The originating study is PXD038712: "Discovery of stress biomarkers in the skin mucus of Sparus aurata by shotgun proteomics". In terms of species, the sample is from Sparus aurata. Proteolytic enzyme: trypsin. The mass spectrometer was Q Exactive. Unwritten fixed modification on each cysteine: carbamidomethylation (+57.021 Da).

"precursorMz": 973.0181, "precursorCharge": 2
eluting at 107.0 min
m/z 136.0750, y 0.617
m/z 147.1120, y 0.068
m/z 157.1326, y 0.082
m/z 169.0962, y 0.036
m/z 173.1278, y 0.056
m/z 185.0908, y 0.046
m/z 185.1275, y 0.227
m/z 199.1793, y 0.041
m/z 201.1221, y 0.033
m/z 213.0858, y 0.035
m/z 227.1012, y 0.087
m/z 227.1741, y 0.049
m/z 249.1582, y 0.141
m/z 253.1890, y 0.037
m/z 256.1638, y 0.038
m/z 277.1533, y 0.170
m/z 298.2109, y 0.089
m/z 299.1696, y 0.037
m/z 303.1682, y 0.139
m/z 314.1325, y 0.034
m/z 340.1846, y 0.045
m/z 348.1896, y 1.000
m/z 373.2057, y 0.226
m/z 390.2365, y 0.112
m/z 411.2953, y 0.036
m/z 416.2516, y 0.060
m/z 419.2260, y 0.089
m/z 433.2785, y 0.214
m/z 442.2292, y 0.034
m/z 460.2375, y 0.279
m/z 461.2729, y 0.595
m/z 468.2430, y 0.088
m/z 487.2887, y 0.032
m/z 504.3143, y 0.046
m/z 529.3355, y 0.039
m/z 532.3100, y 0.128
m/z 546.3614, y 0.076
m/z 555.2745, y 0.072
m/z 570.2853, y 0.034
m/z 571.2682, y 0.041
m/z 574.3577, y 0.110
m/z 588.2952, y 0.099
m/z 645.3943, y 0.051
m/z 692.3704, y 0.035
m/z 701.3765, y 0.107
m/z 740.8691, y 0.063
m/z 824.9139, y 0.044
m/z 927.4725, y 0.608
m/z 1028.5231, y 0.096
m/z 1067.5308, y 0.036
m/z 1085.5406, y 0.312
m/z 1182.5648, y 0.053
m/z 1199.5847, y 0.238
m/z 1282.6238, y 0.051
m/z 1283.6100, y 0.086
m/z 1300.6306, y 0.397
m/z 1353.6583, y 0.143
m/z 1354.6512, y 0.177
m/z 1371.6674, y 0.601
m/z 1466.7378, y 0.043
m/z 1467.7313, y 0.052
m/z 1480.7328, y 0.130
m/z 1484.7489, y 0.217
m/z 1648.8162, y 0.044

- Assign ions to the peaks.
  [(348.1896, "b3"), (136.0750, "imm. Y"), (927.4725, "y8"), (1371.6674, "y13"), (461.2729, "b4"), (1300.6306, "y12"), (1085.5406, "y10"), (460.2375, "y4"), (1199.5847, "y11"), (185.1275, "b2"), (373.2057, "y3"), (1484.7489, "y14"), (433.2785, "a4"), (1354.6512, "y13-NH3"), (277.1533, "internal LY"), (1353.6583, "y13-H2O"), (249.1582, "internal LY-CO"), (390.2365, "internal LYL"), (574.3577, "b5"), (701.3765, "y6"), (588.2952, "y5"), (1028.5231, "y9"), (298.2109, "internal LIA"), (468.2430, "internal PELQ"), (227.1012, "internal PE"), (1283.6100, "y12-NH3"), (157.1326, "a2"), (546.3614, "a5"), (555.2745, "internal PELQS"), (147.1120, "y1"), (1182.5648, "y11-NH3"), (1467.7313, "y14-NH3"), (645.3943, "b6"), (1282.6238, "y12-H2O"), (227.1741, "internal LI"), (185.0908, "internal SP"), (340.1846, "internal PEL"), (1466.7378, "y14-H2O"), (199.1793, "internal LI-CO"), (571.2682, "y5-NH3"), (1067.5308, "y10-H2O"), (442.2292, "y4-H2O"), (314.1325, "internal SPE"), (570.2853, "y5-H2O")]

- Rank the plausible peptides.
  ALYLIATNGTPELQSPEK
Confidence in the match: 99%
Likely interfering peptide: IGQPAPDFSATAVVNGQFK (2+), giving b3 299.1696, y6 692.3704, y14 1480.7328, y16 1648.8162